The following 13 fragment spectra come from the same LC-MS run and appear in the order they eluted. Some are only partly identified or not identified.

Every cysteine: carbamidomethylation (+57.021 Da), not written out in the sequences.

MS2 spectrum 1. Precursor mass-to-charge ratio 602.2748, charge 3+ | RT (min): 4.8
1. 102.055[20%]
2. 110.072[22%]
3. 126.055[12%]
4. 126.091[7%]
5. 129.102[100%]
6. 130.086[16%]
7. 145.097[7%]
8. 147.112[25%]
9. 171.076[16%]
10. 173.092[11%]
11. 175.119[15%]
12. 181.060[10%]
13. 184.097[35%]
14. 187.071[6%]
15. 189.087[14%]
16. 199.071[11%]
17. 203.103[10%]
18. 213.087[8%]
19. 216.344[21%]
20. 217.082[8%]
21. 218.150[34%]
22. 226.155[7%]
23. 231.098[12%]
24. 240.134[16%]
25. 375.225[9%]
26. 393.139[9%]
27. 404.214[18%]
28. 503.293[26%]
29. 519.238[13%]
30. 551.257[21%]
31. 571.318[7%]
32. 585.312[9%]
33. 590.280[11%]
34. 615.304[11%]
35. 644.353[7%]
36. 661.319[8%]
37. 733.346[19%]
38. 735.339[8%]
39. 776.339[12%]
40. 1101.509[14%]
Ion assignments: y1 +K (147.112), y2 +A (218.150), y4 +GE (404.214), y5 +D (519.238), y6 +A (590.280), y7 +A (661.319), y8 +D (776.339), y10 +PK[Succinyl] (1101.509), y10 2+ (551.257), y11 2+ +K (615.304), b2 +ES (217.082), y1-H2O (129.102), y1-NH3 (130.086), y13-H2O 2+ (735.339), b2-H2O (199.071), a1 (102.055), a2 (189.087)
Potential peptides: {"ESTEEKPK[Succinyl]DAADGEAK": "99%"}
Mass error: +0.9 ppm; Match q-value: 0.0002; Protein match: Brain acid soluble protein 1 (Basp1, Q91XV3); Organism: Mus musculus

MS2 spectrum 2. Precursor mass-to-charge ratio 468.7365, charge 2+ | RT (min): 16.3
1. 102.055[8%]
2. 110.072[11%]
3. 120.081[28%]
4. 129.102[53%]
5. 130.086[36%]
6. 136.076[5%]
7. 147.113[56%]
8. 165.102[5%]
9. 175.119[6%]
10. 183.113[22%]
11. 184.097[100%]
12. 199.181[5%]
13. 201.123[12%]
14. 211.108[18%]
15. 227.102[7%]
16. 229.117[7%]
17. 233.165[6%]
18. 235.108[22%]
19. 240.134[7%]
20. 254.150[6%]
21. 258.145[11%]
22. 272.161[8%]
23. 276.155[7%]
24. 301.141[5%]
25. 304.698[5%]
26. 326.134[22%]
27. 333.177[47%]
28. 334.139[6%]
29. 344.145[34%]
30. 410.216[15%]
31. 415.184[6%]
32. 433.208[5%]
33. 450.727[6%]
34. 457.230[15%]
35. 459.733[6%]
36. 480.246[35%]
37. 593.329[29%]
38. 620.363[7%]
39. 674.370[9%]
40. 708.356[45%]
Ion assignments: y1 +K (147.113), y2 +E (276.155), y3 +G (333.177), y4 +F (480.246), y5 +L (593.329), y6 +D (708.356), b2 +K[Succinyl]D (344.145), b3 +L (457.230), y1-H2O (129.102), y1-NH3 (130.086), y2-H2O (258.145), b2-H2O (326.134), a1 (201.123), precursor-H2O 2+ (459.733), internal-DL (229.117), internal-FGE (334.139), internal-DLFG (433.208), Imm-E (102.055), Imm-F (120.081)
Potential peptides: {"K[Succinyl]DLFGEK": "99%"}
Mass error: -1.7 ppm; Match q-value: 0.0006; Protein match: Guanine nucleotide-binding protein G(o) subunit alpha (Gnao1, P18872); Organism: Mus musculus

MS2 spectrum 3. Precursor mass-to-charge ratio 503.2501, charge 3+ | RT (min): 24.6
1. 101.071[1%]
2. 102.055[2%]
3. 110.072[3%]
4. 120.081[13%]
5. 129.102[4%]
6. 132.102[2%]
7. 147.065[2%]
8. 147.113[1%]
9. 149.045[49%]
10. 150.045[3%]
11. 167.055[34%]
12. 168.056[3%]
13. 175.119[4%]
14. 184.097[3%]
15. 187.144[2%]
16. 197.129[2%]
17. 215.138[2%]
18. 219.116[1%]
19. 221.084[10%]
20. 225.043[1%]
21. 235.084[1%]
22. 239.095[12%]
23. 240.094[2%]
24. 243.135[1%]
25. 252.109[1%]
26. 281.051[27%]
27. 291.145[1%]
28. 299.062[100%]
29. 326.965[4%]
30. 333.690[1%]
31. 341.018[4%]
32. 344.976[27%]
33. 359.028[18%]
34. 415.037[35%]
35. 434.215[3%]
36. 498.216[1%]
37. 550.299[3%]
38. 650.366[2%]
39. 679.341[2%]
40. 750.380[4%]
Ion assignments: y1 +R (175.119), y3 +FK[Succinyl] (550.299), y4 +E (679.341), y5 +A (750.380), b4 (498.216), b4-CH4SO (434.215), a2 (219.116), Imm-E (102.055), Imm-H (110.072), Imm-F (120.081)
Potential peptides: {"M[Oxidation]VNHFIAEFK[Succinyl]R": "90%"}
Mass error: -0.3 ppm; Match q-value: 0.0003; Protein match: Heat shock cognate 71 kDa protein (Hspa8, P63017); Organism: Mus musculus

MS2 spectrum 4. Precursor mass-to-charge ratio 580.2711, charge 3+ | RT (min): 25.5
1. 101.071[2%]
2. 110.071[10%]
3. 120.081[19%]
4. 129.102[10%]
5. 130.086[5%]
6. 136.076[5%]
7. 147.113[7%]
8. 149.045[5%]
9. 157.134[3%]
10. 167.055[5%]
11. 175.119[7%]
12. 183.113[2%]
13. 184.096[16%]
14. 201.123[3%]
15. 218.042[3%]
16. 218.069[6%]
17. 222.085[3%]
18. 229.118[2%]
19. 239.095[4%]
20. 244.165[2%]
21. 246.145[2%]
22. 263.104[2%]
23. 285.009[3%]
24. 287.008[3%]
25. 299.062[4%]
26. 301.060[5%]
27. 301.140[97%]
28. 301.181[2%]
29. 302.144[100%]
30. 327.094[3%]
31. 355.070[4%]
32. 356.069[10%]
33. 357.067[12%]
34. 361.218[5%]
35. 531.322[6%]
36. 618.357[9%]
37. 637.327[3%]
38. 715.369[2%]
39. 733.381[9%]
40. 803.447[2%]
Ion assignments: y1 +R (175.119), y3 +VS (361.218), y5 +GL (531.322), y6 +S (618.357), y7 +D (733.381), y7-H2O (715.369), a1 (201.123)
Potential peptides: {"K[Succinyl]MM[Oxidation]ADEALDSGLVSR": "50%", "K[Succinyl]M[Oxidation]MADEALDSGLVSR": "40%"}
Too few site-determining ions to place the modification firmly.
Protein match: Delta(3,5)-Delta(2,4)-dienoyl-CoA isomerase, mitochondrial (Ech1, O35459); Organism: Mus musculus

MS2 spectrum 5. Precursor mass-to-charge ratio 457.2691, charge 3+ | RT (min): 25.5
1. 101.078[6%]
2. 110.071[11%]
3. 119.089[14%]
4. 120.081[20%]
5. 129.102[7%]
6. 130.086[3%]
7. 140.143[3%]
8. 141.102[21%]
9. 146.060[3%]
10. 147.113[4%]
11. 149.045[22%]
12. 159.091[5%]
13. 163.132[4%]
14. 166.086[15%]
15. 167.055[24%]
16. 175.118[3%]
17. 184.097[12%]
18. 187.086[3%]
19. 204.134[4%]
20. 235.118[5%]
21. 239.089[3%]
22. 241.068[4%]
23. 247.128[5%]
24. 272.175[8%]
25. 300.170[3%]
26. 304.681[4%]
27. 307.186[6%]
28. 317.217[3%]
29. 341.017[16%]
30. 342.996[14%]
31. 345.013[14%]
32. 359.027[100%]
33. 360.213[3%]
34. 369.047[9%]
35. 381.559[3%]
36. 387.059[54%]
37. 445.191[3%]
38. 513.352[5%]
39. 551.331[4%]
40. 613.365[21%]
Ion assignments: y1 +K (147.113), y2 +G (204.134), y3 +L (317.217), y5 +PH (551.331), y9 3+ (381.559), y1-H2O (129.102), y1-NH3 (130.086), Imm-H (110.071)
Potential peptides: {"AGVHIK[Succinyl]LPHLGK": "90%"}
Mass error: -1.7 ppm; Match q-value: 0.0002; Protein match: Creatine kinase B-type (Ckb, Q04447); Organism: Mus musculus

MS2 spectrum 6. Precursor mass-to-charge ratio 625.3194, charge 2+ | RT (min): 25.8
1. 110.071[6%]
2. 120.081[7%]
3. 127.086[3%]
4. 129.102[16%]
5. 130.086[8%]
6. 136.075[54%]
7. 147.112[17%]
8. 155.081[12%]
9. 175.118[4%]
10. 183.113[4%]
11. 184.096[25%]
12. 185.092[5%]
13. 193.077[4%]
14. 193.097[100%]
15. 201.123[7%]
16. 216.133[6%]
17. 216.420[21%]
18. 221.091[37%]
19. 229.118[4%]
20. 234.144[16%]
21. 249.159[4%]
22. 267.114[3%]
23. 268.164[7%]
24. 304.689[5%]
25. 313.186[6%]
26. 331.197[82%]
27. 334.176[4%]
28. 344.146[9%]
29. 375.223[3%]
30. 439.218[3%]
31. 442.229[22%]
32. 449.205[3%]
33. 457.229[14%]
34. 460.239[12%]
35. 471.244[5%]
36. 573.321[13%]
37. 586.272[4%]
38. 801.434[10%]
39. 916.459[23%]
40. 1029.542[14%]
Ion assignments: y1 +K (147.112), y2 +S (234.144), y3 +P (331.197), y4 +E (460.239), y5 +L (573.321), y6 +K[Succinyl] (801.434), y7 +D (916.459), y8 +L (1029.542), b2 +GY (221.091), b3 +L (334.176), b4 +D (449.205), y1-H2O (129.102), y1-NH3 (130.086), y2-H2O (216.133), y3-H2O (313.186), y4-H2O (442.229), a2 (193.097), internal-PS (185.092), internal-LD-CO (201.123), internal-LD (229.118), internal-DK[Succinyl] (344.146), internal-LDK[Succinyl] (457.229), internal-K[Succinyl]LE (471.244), internal-DK[Succinyl]LE (586.272), Imm-Y (136.075)
Potential peptides: {"GYLDK[Succinyl]LEPSK": "99%"}
Mass error: +0.4 ppm; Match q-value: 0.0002; Protein match: ATP synthase F(1) complex subunit alpha, mitochondrial (Atp5f1a, Q03265); Organism: Mus musculus

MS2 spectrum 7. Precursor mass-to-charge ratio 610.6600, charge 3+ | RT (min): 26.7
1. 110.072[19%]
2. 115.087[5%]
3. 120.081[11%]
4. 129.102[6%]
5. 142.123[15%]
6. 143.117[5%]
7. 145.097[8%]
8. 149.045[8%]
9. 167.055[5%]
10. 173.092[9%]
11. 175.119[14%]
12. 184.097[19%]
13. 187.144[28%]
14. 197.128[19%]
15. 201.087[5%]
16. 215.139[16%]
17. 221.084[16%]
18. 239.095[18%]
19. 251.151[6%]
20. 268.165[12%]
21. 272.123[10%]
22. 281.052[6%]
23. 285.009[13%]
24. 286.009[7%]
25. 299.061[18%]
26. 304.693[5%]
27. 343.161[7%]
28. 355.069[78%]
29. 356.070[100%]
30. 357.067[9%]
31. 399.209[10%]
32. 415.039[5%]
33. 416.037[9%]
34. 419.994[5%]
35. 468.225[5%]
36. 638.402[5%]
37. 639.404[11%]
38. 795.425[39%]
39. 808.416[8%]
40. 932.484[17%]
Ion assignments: y1 +R (175.119), y3 +SH (399.209), y6 +PWI (795.425), y7 +H (932.484), y13 2+ (808.416), b2 +IT (215.139), b2-H2O (197.128), b3-H2O (268.165), a2 (187.144), internal-AAE (272.123), internal-AAEA (343.161), Imm-H (110.072)
Potential peptides: {"ITAAEALK[Succinyl]HPWISHR": "90%"}
Mass error: -0.1 ppm; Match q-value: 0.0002; Protein match: Calcium/calmodulin-dependent protein kinase type II subunit alpha (Camk2a, P11798); Organism: Mus musculus

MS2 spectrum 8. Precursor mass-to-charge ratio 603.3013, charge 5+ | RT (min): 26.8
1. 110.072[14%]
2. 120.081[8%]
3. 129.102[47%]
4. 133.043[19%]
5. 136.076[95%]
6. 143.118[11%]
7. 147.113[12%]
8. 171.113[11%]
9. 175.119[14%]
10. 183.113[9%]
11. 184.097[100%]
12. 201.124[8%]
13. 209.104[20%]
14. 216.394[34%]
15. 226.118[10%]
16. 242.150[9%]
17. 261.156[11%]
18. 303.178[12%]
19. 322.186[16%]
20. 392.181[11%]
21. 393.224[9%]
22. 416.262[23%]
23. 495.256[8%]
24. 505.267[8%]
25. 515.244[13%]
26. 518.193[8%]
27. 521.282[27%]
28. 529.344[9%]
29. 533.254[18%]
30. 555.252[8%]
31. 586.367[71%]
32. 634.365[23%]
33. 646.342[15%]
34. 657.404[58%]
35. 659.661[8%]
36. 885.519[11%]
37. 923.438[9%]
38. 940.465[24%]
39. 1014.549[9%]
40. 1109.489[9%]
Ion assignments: y1 +K (147.113), y2 +N (261.156), y4 +AY (495.256), y9 (1109.489), y9 2+ (555.252), b5 (533.254), b6 +L (646.342), y1-H2O (129.102), y15-NH3 2+ (923.438), b5-H2O (515.244), internal-LYK[Succinyl] (505.267), internal-ECLD (518.193), Imm-H (110.072), Imm-F (120.081), Imm-C(cam) (133.043), Imm-Y (136.076)
Potential peptides: {"KETSSLYK[Succinyl]LQFHNVKPECLDAYNK": "65%", "KETSSLYKLQFHNVK[Succinyl]PECLDAYNK": "20%"}
Too few site-determining ions to place the modification firmly.
Protein match: Protein NipSnap homolog 2 (Nipsnap2, O55126); Organism: Mus musculus

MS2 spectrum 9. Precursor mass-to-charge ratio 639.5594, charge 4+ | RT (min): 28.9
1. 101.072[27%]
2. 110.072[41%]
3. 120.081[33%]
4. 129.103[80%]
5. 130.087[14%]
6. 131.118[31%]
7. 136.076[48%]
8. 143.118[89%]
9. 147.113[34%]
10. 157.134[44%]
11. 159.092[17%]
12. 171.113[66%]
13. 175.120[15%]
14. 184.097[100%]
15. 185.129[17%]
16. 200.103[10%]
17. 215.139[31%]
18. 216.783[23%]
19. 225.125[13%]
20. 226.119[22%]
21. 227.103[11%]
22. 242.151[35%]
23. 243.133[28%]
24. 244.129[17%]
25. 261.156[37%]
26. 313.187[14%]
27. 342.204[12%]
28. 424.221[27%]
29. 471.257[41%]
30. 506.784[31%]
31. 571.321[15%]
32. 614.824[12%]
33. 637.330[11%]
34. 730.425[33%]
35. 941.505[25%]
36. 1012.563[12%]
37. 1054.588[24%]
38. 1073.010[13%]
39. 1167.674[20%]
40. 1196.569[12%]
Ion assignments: y1 +K (147.113), y2 +N (261.156), y3 +Y (424.221), y5 +NV (637.330), y9 (1196.569), b2 +VA (171.113), y1-H2O (129.103), y1-NH3 (130.087), y2-NH3 (244.129), a2 (143.118), internal-ALQ (313.187), Imm-Q (101.072), Imm-H (110.072), Imm-F (120.081), Imm-Y (136.076), Imm-W (159.092)
Potential peptides: {"VALQAEK[Succinyl]MNHHPEWFNVYNK": "90%"}
Mass error: +0.8 ppm; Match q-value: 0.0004; Protein match: Pterin-4-alpha-carbinolamine dehydratase 2 (Pcbd2, Q9CZL5); Organism: Mus musculus

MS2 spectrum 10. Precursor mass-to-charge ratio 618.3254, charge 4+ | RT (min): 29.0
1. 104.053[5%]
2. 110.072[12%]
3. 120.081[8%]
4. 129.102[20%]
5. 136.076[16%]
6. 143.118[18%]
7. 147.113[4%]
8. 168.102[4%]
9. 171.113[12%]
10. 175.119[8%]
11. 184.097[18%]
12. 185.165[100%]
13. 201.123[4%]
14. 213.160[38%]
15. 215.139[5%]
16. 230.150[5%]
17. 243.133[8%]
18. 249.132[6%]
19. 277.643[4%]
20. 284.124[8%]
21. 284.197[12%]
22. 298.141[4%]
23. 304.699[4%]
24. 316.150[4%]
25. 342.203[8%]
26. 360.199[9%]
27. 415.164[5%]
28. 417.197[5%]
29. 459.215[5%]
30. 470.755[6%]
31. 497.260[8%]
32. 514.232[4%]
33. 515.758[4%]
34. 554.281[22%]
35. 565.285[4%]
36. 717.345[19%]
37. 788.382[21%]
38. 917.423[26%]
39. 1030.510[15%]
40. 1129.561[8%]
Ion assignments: y1 +R (175.119), y3 +GQ (360.199), y4 +H (497.260), y4 2+ (249.132), y5 +G (554.281), y5 2+ (277.643), y6 +Y (717.345), y7 +A (788.382), y8 +E (917.423), y8 2+ (459.215), y9 +I (1030.510), y9 2+ (515.758), y10 +V (1129.561), y10 2+ (565.285), b2 +LV (213.160), b3 +A (284.197), b9 3+ (342.203), a2 (185.165), internal-VA-CO (143.118), internal-VA (171.113), internal-IE-CO (215.139), internal-TK (230.150), internal-IE (243.133), internal-PAD (284.124), internal-SK[Succinyl]-H2O (298.141), internal-SK[Succinyl] (316.150), internal-PADM (415.164), internal-SK[Succinyl]T (417.197), internal-PADMV (514.232), Imm-M (104.053), Imm-H (110.072), Imm-Y (136.076)
Potential peptides: {"LVAVSK[Succinyl]TKPADMVIEAYGHGQR": "60%", "LVAVSKTK[Succinyl]PADMVIEAYGHGQR": "40%"}
Too few site-determining ions to place the modification firmly.
Protein match: Pyridoxal phosphate homeostasis protein (Plpbp, Q9Z2Y8); Organism: Mus musculus

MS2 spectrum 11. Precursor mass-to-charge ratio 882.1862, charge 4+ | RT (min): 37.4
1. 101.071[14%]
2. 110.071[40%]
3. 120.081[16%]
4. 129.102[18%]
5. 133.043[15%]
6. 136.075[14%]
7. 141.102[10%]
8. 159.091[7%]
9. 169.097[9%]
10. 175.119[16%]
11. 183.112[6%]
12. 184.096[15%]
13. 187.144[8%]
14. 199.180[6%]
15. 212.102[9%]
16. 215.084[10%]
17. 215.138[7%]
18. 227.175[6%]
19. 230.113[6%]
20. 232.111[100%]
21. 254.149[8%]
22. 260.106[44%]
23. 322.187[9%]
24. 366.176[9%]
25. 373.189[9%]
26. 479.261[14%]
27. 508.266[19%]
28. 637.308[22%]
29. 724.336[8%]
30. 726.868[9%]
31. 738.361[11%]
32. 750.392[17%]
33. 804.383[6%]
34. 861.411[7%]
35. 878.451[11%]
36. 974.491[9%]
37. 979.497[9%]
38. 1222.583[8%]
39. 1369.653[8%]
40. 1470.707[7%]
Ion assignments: y1 +R (175.119), y2 +F (322.187), y3 +W (508.266), y4 +E (637.308), y5 +I (750.392), y6 +Q (878.451), y7 +T (979.497), y9 +NE (1222.583), y10 +F (1369.653), y11 +T (1470.707), y12 2+ +H (804.383), y13 2+ +N (861.411), y15 2+ +LL (974.491), b2 +CV (260.106), b3 +I (373.189), b5 +K[Succinyl]H (738.361), b12-H2O 2+ (724.336), a1 (133.043), a2 (232.111), internal-TI-CO (187.144), internal-IL-CO (199.180), internal-PN (212.102), internal-TI (215.138), internal-IL (227.175), internal-TQ (230.113), internal-K[Succinyl]H (366.176), internal-IK[Succinyl]H (479.261), Imm-Q (101.071), Imm-H (110.071), Imm-F (120.081), Imm-W (159.091)
Potential peptides: {"CVIK[Succinyl]HPNGTQETILLNHTFNETQIEWFR": "99%"}
Mass error: +0.3 ppm; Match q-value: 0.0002; Protein match: Aconitate hydratase, mitochondrial (Aco2, Q99KI0); Organism: Mus musculus

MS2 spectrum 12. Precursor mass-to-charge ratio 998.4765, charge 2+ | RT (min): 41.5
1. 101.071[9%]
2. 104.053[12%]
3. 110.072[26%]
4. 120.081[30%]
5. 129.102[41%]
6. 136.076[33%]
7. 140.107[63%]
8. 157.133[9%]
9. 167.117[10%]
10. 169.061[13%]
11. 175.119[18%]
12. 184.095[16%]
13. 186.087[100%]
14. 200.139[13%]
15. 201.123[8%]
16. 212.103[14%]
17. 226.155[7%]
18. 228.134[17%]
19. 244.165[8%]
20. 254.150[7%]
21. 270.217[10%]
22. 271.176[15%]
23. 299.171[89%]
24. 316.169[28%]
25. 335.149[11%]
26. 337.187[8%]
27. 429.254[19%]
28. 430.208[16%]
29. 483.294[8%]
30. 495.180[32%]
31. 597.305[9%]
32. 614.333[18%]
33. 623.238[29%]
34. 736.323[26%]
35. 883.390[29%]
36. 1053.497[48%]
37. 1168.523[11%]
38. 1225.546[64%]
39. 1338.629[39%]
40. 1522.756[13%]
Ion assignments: y1 +R (175.119), y2 +C (335.149), y3 +C (495.180), y4 +Q (623.238), y5 +L (736.323), y6 +F (883.390), y8 +GL (1053.497), y9 +D (1168.523), y10 +G (1225.546), y11 +L (1338.629), b2 +AN (186.087), b3 +I (299.171), b4 +M (430.208), b2-NH3 (169.061), a3 (271.176), internal-NI-CO (200.139), internal-NI (228.134), Imm-Q (101.071), Imm-M (104.053), Imm-F (120.081)
Potential peptides: {"ANIMK[Succinyl]LGDGLFLQCCR": "99%"}
Mass error: +0.4 ppm; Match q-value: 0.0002; Protein match: Isocitrate dehydrogenase [NAD] subunit gamma 1, mitochondrial (Idh3g, P70404); Organism: Mus musculus

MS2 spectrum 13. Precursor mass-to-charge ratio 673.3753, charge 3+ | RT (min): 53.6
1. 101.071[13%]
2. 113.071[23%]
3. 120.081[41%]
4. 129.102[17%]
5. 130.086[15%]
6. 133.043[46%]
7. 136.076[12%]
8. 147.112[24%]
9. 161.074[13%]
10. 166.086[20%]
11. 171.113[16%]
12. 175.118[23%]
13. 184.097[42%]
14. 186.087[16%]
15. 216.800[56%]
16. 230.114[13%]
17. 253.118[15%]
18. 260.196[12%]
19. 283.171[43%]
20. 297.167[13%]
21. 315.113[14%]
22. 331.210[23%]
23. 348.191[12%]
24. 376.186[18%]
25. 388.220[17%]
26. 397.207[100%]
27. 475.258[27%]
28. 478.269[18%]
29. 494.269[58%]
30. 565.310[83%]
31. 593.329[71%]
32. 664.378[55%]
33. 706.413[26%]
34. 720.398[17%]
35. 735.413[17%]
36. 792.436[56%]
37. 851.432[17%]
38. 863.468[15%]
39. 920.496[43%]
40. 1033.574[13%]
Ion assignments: y1 +R (175.118), y3 +GV (331.210), y4 +Y (494.269), y5 +A (565.310), y6 +V (664.378), y7 +A (735.413), y8 +G (792.436), y9 +A (863.468), y10 +G (920.496), y11 +L (1033.574), a2 (161.074), internal-GAG (186.087), internal-GTA (230.114), Imm-Y (136.076)
Potential peptides: {"GMGTALK[Succinyl]LLLGAGAVAYGVR": "99%"}
Mass error: +0.5 ppm; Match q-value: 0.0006; Protein match: Prohibitin-2 (Phb2, O35129); Organism: Mus musculus

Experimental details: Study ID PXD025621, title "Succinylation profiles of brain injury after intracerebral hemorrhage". Source species: Mus musculus. The study asks how lysine succinylation of brain proteins changes after intracerebral hemorrhage in mice. Hemorrhage was induced by collagenase injection into the left striatum, with saline-injected sham controls. Brain tissue was taken 3 days later for label-free quantitative succinylproteomics, with three biological replicates per group. Experimental condition: strain: C57BL/6; material: brain tissue; treatment: sham (saline injection); time: 3 days after surgery; extract: succinyllysine-enriched peptides. The sample was digested using trypsin. MS instrument: Q Exactive HF | fragmentation: HCD.